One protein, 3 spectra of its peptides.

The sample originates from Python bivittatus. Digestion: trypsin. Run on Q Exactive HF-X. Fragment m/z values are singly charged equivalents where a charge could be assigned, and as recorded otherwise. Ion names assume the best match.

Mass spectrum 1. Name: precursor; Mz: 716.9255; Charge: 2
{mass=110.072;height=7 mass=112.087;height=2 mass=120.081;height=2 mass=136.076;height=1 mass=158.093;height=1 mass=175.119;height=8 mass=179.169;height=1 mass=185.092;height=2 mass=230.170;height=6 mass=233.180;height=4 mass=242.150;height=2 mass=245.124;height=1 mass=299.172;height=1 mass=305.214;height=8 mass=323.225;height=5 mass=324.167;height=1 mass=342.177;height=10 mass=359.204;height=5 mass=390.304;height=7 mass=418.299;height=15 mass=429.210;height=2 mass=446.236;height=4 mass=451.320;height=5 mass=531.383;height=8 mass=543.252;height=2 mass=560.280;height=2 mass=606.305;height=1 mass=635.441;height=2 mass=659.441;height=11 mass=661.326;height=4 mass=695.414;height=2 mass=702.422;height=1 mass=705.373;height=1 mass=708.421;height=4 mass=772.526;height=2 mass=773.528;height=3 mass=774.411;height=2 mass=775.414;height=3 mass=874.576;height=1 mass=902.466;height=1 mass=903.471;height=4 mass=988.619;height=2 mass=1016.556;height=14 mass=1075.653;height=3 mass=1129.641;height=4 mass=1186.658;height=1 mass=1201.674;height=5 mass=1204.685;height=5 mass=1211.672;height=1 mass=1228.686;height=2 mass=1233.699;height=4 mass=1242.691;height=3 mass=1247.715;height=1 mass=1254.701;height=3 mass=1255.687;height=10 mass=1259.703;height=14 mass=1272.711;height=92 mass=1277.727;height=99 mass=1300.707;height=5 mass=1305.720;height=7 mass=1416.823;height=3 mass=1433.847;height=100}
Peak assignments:
mz,ion
112.09,imm R-NH3
158.09,y1-NH3
175.12,y1
245.12,y2-NH3
305.21,whole tag
342.18,y3-NH3
359.20,y3
390.30,a1
418.30,b1
429.21,y4-NH3
446.24,y4
531.38,b2
543.25,y5-NH3
560.28,y5
659.44,b3
661.33,y6
772.53,b4
774.41,y7
902.47,y8
Candidate sequences:
1. [+304.2071]-LLQLTNSPSR (99%)

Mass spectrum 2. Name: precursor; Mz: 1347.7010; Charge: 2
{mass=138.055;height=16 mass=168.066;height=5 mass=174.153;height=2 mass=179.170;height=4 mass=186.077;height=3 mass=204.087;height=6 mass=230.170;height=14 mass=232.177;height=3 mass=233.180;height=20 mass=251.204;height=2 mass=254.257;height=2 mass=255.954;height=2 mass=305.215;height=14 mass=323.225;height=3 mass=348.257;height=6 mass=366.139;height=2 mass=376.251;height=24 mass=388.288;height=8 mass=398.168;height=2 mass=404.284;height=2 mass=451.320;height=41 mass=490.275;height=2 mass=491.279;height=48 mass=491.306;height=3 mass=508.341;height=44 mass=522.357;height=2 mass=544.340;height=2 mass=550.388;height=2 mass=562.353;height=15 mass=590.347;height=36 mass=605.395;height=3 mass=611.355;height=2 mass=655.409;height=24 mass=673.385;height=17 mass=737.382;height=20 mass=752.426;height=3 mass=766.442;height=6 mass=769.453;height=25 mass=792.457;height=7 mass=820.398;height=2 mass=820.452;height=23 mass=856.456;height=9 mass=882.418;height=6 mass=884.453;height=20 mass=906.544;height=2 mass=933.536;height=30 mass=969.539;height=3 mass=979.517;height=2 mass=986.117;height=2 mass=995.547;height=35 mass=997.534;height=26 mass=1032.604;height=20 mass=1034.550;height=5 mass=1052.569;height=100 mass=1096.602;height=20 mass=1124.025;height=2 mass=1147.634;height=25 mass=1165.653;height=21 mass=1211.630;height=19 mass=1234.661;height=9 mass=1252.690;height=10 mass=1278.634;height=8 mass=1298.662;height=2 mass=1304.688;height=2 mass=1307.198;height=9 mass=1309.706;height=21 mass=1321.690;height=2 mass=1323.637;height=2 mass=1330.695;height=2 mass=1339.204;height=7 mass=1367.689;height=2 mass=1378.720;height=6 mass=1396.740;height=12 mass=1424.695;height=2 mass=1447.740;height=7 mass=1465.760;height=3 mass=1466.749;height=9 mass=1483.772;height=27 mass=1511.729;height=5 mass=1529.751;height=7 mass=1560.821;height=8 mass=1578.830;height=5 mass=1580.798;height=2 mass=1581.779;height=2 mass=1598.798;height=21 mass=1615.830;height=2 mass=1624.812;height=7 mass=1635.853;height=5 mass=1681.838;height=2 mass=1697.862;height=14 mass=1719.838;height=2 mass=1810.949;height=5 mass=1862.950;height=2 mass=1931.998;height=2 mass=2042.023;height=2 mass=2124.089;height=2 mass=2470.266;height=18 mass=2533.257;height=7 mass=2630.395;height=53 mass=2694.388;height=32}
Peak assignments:
mz,ion
305.22,whole tag
348.26,a1
376.25,b1
398.17,int. GPEN
451.32,y1
491.28,b2
508.34,y2
562.35,a3
590.35,b3
655.41,y3
673.39,b4-CH4SO
737.38,b4
752.43,y4-NH3
769.45,y4
820.45,b5-CH4SO
856.46,a5
884.45,b5
933.54,b6-CH4SO
969.54,a6
979.52,y16++
995.55,y6
997.53,b6
1032.60,b7-CH4SO
1034.55,y7-H2O
1052.57,y7
1096.60,b7
1147.63,y8-H2O
1165.65,y8
1211.63,b8
1234.66,b9-CH4SO
1252.69,y9
1298.66,b9
1309.71,y10
1321.69,b10-CH4SO
1367.69,b10-H2O
1378.72,y11-H2O
1396.74,y11
1424.70,b11-H2O
1465.76,y12-H2O
1466.75,y12-NH3
1483.77,y12
1511.73,b12-H2O
1529.75,b12
1578.83,b13-CH4SO
1580.80,y13-H2O
1581.78,y13-NH3
1598.80,y13
1624.81,b13-H2O
1635.85,b14-CH4SO
1681.84,b14-H2O
1697.86,y14
1810.95,y15
2694.39,prec
Candidate sequences:
1. [+304.2071]-ADVM[+15.9949]FLVDSSGSIGPENFGK[+304.2071] (99%)

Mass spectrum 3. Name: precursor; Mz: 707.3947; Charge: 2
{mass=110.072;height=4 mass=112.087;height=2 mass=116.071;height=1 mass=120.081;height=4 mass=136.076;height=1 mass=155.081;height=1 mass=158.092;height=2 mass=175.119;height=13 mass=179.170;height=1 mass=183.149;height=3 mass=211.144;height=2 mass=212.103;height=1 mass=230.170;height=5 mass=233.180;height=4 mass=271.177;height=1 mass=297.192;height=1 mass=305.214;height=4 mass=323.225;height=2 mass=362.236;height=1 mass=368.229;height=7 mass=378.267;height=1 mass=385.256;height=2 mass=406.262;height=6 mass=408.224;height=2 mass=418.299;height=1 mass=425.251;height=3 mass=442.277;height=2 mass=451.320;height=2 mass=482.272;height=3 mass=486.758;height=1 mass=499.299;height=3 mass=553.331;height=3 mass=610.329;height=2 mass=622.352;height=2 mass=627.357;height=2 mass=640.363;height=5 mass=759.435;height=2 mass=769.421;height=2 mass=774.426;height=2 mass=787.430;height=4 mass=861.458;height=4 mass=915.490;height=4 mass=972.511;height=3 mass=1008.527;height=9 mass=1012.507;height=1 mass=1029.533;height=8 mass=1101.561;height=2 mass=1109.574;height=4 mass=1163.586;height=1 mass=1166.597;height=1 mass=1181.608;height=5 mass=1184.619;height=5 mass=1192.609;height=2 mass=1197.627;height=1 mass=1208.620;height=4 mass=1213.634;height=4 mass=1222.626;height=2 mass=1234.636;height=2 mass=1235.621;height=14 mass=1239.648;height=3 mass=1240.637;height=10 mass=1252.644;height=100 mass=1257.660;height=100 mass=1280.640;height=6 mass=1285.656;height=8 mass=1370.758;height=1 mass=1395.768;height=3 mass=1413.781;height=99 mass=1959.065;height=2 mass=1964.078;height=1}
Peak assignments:
mz,ion
112.09,imm R-NH3
120.08,imm F
158.09,y1-NH3
175.12,y1
212.10,int. GGP
271.18,y2-NH3
305.21,whole tag
368.23,y3-NH3
378.27,a1
385.26,y3
406.26,b1
425.25,y4-NH3
442.28,y4
482.27,y5-NH3
499.30,y5
553.33,b2
610.33,y6-NH3
622.35,b3-H2O
627.36,y6
640.36,b3
759.44,a4
769.42,b4-H2O
774.43,y7
787.43,b4
861.46,y8
915.49,b5
972.51,b6
1008.53,y9
1012.51,b7-NH3
1029.53,b7
1413.78,prec
Candidate sequences:
1. [+304.2071]-TFSFQGGPLR (99%)

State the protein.
Collagen alpha-6(VI) chain (LOC103065903, A0A9F5IJ11).